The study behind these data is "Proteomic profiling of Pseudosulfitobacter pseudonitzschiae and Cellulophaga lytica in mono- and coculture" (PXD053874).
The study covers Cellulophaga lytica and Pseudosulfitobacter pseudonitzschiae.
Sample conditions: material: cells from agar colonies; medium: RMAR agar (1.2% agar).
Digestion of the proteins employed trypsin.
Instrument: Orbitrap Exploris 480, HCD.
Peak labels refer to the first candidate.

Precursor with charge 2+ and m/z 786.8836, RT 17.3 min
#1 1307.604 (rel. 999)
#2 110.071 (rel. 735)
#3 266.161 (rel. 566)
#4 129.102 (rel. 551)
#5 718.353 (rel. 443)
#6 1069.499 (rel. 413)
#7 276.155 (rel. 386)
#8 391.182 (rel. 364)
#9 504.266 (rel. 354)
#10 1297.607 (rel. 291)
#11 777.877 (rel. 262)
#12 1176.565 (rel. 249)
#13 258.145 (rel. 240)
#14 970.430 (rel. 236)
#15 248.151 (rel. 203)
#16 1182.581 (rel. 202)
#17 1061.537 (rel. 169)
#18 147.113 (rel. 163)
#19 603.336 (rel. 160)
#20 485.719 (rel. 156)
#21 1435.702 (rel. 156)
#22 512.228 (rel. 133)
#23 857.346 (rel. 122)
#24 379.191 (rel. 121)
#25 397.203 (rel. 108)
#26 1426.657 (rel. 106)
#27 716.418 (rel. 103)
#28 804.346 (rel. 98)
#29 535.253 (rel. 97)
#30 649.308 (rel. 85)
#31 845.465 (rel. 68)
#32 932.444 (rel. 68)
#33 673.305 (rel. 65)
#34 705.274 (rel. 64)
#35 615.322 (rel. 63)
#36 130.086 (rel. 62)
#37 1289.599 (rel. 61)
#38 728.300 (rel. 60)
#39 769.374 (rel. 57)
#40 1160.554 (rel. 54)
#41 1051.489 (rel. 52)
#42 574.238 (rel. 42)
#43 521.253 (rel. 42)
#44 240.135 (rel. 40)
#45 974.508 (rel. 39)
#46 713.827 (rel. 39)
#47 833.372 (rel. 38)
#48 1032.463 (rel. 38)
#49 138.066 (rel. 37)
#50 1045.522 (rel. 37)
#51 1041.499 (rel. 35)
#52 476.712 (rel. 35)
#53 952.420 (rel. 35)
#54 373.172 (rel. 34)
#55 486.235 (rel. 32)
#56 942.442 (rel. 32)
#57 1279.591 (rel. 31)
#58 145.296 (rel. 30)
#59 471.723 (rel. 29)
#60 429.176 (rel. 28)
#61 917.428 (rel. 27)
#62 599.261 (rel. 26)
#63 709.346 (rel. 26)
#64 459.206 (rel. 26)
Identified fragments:
110.071 → imm H
129.102 → y1-H2O
130.086 → y1-NH3
147.113 → y1
248.151 → b2-H2O
258.145 → y2-H2O
266.161 → b2
276.155 → y2
373.172 → y3-H2O
379.191 → b3-H2O
391.182 → y3
397.203 → b3
429.176 → b7++
459.206 → int SEEL
476.712 → b8-H2O++
485.719 → b8++
504.266 → y4
512.228 → b4
535.253 → b9++
599.261 → b5
603.336 → y5
649.308 → b11++
709.346 → y12-H2O++
713.827 → b12++
716.418 → y6
718.353 → y12++
728.300 → b6
777.877 → prec-H2O++
845.465 → y7
857.346 → b7
942.442 → a8
952.420 → b8-H2O
970.430 → b8
974.508 → y8
1041.499 → a9
1051.489 → b9-H2O
1061.537 → y9
1069.499 → b9
1176.565 → y10
1182.581 → b10
1279.591 → b11-H2O
1289.599 → y11-H2O
1297.607 → b11
1307.604 → y11
1426.657 → b12
1435.702 → y12
Interpretation: HKMDSEELVIDEK
Confidence: very high
Modifications: none
Chemical formula: C66H109N17O25S
Calculated mass: 1571.7501 Da
Mass error: +1.6 ppm
Bonds covered: 12 of 12
Source protein: S-adenosylmethionine:tRNA ribosyltransferase-isomerase (queA, F0RDQ5)
Taxon: Cellulophaga lytica
Precursor neutral mass: 1571.753 Da